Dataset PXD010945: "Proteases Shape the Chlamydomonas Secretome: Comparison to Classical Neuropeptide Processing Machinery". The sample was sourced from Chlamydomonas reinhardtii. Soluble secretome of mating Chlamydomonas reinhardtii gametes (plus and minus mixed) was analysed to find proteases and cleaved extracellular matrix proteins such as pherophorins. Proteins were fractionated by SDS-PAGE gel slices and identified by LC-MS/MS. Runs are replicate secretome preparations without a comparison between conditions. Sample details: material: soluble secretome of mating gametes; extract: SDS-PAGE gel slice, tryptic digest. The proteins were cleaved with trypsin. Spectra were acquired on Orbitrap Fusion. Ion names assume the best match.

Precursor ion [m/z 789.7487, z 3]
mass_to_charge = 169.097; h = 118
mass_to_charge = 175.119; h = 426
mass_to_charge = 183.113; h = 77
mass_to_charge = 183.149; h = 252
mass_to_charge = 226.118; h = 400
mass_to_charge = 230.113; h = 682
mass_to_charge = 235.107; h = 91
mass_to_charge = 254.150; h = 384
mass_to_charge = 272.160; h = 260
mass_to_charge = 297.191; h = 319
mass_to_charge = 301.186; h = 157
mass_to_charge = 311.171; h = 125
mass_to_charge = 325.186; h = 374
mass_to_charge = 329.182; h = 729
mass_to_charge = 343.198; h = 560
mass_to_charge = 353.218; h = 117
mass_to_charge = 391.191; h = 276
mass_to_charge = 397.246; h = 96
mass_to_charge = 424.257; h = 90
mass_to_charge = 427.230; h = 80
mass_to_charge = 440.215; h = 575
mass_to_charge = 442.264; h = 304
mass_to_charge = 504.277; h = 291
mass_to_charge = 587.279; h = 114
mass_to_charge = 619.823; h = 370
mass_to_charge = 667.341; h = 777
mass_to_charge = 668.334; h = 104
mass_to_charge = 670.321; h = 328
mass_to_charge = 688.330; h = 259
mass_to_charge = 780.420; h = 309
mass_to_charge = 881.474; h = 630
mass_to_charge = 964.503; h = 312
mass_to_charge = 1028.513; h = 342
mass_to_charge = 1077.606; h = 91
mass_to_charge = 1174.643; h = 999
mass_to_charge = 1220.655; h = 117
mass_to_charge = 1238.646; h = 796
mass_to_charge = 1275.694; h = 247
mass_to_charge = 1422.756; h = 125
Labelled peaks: 175.119: y1 +R, 391.191: y3 +TD, 504.277: y4 +L, 667.341: y5 +Y, 780.420: y6 +L, 1028.513: y8 +M[+15.9949]T, 1238.646: y10 +PL, 619.823: y10++, 272.160: b3 +ISA, 343.198: b4 +A, 442.264: b5 +V, 881.474: b10, 964.503: y8-CH4SO, 1174.643: y10-CH4SO, 1275.694: y11-CH4SO, 1422.756: y12-CH4SO, 183.113: b2-H2O, 254.150: b3-H2O, 325.186: b4-H2O, 424.257: b5-H2O, 169.097: internal-PA, 226.118: internal-PAG, 230.113: internal-SAA, 329.182: internal-SAAV, 440.215: internal-PAGVD, 587.279: internal-PAGVDF
Leading candidate: ISAAVPAGVDFTPLM[+15.9949]TLYLTDR (99%)
Modified residues: oxidation on M15
Calculated mass: 2366.2192 Da
Precursor mass error: +2.1 ppm
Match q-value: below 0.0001
Taxon: Chlamydomonas reinhardtii
Precursor neutral mass: 2366.224 Da